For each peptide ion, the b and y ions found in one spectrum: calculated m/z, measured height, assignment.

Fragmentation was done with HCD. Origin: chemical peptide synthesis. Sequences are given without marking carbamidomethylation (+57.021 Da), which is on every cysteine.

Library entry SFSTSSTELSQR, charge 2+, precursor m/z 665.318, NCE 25
175.1190;6 y1
235.1077;60 b2
303.1775;8 y2
322.1397;22 b3
390.2096;32 y3
423.1874;4 b4
454.2276;3 y8²⁺
503.2936;23 y4
504.7515;4 y9²⁺
510.2195;4 b5
548.2675;21 y10²⁺
597.2515;2 b6
621.8017;4 y11²⁺
632.3362;24 y5
698.2991;1 b7
733.3839;37 y6
820.4159;61 y7
827.3417;3 b8
907.4479;78 y8
940.4258;3 b9
1008.4956;45 y9
1027.4579;1 b10
1095.5277;100 y10

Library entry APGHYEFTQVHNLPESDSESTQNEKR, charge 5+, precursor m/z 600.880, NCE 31
169.0972;9 b2
175.1190;29 y1
226.1186;4 b3
303.2139;29 y2
328.1454;6 b6²⁺
337.6826;6 y5²⁺
360.1756;3 y9³⁺
363.1775;12 b4
388.2065;18 y6²⁺
401.6796;5 b7²⁺
431.7225;82 y7²⁺
452.2034;5 b8²⁺
461.2143;21 b12³⁺
496.2438;39 y8²⁺
498.9090;7 b13³⁺
502.8937;24 y13³⁺
526.2408;8 b5
531.2599;10 b14³⁺
539.7598;96 y9²⁺
546.2994;32 y4
565.7669;3 b10²⁺
574.2741;3 b15³⁺
597.2733;52 y10²⁺
624.2891;8 y16³⁺
634.2964;22 b11²⁺
640.7893;76 y11²⁺
655.2834;9 b6
657.3118;17 y17³⁺
674.3580;27 y5
691.3178;82 b12²⁺
705.3106;19 y12²⁺
747.8599;100 b13²⁺
753.8370;47 y13²⁺
775.4057;21 y6
782.7034;7 y20³⁺
796.3862;5 b14²⁺
802.3519;7 b7
810.3790;6 y14²⁺
860.9075;16 b15²⁺
862.4377;36 y7
867.4005;6 y15²⁺
880.0720;4 y22³⁺
904.4235;3 b16²⁺
935.9299;6 y16²⁺
961.9370;7 b17²⁺
991.4803;6 y8
1031.4581;4 b9
1078.5123;5 y9
1130.5265;7 b10

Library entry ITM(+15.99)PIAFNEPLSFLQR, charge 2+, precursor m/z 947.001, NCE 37
175.1190;19 y1
215.1390;5 b2
303.1775;8 y2
362.1744;9 b3
416.2616;9 y3
459.2272;7 b4
563.3300;9 y4
572.3112;2 b5
643.3484;1 b6
650.3621;13 y5
763.4461;3 y6
766.4170;1 y13²⁺
860.4988;100 y7
989.5414;19 y8
1103.5844;39 y9
1250.6528;51 y10
1321.6899;66 y11
1434.7739;9 y12
1531.8268;63 y13

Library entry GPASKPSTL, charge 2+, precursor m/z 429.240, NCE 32
132.1019;21 y1
155.0815;66 b2
226.1186;15 b3
233.1496;22 y2
320.1816;4 y3
363.6927;19 b8²⁺
400.7292;26 y8²⁺
417.2344;100 y4
545.3293;20 y5
632.3614;47 y6
703.3985;71 y7
726.3781;9 b8

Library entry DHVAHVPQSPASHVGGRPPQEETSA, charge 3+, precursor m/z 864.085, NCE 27
177.0870;7 y2
253.0931;34 b2
352.1616;36 b3
423.1987;27 b4
560.2576;26 b5
659.3260;54 b6
682.3287;32 b13²⁺
682.8313;34 y13²⁺
731.8629;22 b14²⁺
760.3737;7 b15²⁺
810.3923;22 y16²⁺
866.9349;14 b17²⁺
966.4639;100 y19²⁺
1015.9982;14 y20²⁺
1084.5276;22 y21²⁺
1120.0461;23 y22²⁺
1128.5280;43 y11
1227.5964;11 y12

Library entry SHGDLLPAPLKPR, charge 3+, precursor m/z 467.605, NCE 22
225.0982;47 b2
272.1717;4 y2
282.1197;2 b3
305.7054;100 y5²⁺
312.1610;5 b6²⁺
341.2239;2 y6²⁺
360.6874;42 b7²⁺
389.7503;74 y7²⁺
396.2060;10 b8²⁺
397.1466;3 b4
400.2667;8 y3
444.7323;2 b9²⁺
446.2924;2 y8²⁺
502.8344;6 y9²⁺
510.2307;34 b5
513.3508;11 y4
560.3478;5 y10²⁺
588.8586;81 y11²⁺
610.4035;94 y5
623.3148;86 b6
681.4406;13 y6
778.4934;37 y7
791.4046;29 b8
1001.5414;1 b10

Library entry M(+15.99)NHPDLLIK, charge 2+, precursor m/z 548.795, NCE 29
147.1128;61 y1
260.1969;36 y2
262.0856;16 b2
362.6578;3 b6²⁺
373.2809;6 y3
399.1445;44 b3
418.2554;36 y7²⁺
419.1998;5 b7²⁺
475.2769;8 y8²⁺
486.3650;21 y4
601.3920;6 y5
611.2242;15 b5
698.4447;100 y6
724.3083;37 b6
835.5036;25 y7
837.3923;86 b7
949.5466;5 y8
950.4764;37 b8

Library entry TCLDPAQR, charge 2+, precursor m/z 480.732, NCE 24
175.1190;10 y1
262.0856;96 b2
375.1697;19 b3
430.2082;26 y7²⁺
471.2674;93 y4
490.1966;27 b4
586.2944;60 y5
699.3784;100 y6
859.4091;3 y7